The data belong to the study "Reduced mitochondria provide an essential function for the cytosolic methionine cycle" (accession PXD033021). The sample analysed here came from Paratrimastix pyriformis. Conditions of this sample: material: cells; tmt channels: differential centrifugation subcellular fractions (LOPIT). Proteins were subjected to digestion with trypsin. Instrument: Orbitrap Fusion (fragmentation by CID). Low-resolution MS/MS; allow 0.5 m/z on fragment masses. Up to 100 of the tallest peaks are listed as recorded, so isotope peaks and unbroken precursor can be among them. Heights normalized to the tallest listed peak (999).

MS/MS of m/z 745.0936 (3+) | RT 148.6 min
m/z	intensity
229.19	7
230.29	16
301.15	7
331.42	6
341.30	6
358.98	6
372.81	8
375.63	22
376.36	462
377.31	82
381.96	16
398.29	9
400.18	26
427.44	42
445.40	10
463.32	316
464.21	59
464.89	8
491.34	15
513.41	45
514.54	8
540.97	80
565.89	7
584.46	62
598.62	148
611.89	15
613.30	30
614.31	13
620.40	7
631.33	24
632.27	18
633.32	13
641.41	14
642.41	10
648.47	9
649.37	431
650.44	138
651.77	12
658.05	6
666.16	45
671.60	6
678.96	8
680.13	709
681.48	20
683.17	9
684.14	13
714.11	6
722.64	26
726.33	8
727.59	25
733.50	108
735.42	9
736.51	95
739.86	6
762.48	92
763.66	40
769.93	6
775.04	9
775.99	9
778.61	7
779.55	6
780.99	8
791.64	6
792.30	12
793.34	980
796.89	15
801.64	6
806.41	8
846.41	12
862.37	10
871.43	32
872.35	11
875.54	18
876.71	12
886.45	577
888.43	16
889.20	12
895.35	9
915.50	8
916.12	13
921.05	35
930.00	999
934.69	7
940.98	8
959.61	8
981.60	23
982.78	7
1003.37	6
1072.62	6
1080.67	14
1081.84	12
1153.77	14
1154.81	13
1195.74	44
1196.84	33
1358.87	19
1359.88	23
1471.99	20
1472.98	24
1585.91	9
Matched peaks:
ion	m/z
y1	376.36
y1 isotope	377.31
b2	400.18
b7++	427.44
y2	463.32
y2 isotope	464.21
b3	513.41
b3 isotope	514.54
b9++	540.97
b4	584.46
b10++	598.62
y3-H2O	631.33
y3	649.37
y3 isotope	650.44
b11++	680.13
b12-H2O++	727.59
b12++	736.51
y4	762.48
y4 isotope	763.66
b13++	793.34
b14++	886.45
b8	981.60
b8 isotope	982.78
b10	1195.74
b10 isotope	1196.84
Peptide call: [+229.1629]-AVLAGPDQVDYLIWSK[+229.1629]
Confidence in the match: 99%
Mods: a TMT 6/10/11-plex tag on the N-terminus and a TMT 6/10/11-plex tag on K16 | Molecular formula: C99[13C]8H167N21[15N]2O28 | Calculated mass: 2232.2560 Da | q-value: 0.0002 | Species: Paratrimastix pyriformis | Stretches of unproven order: A1-V2, G5-D7